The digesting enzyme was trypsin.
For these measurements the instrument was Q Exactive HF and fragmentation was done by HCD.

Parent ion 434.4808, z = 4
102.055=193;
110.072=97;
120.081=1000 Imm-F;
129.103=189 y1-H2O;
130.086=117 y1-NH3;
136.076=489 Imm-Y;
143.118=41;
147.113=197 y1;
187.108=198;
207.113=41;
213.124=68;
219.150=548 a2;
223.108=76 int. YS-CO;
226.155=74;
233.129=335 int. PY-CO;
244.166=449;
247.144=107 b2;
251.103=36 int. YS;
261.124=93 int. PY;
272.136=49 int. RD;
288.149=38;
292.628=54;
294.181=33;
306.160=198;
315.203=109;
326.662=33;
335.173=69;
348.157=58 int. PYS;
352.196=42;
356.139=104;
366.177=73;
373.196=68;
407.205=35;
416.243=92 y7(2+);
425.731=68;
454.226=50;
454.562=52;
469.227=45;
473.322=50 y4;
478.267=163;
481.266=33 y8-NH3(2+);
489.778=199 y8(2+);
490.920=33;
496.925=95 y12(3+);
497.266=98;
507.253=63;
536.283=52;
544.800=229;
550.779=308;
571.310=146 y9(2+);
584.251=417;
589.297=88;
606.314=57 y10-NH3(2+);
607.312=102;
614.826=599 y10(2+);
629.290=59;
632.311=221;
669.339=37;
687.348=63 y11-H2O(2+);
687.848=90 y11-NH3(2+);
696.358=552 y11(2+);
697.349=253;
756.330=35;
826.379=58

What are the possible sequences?
FVPYSYFSRDVARK (near certain, 99%)
Probable second peptide in the scan: SMHLDIEYAPK, charge 3, m/z 435.22; its peaks: 244.166 = y2, 315.203 = y3, 356.139 = b3, 469.227 = b4, 478.267 = y4, 584.251 = b5, 607.312 = y5, 826.379 = b7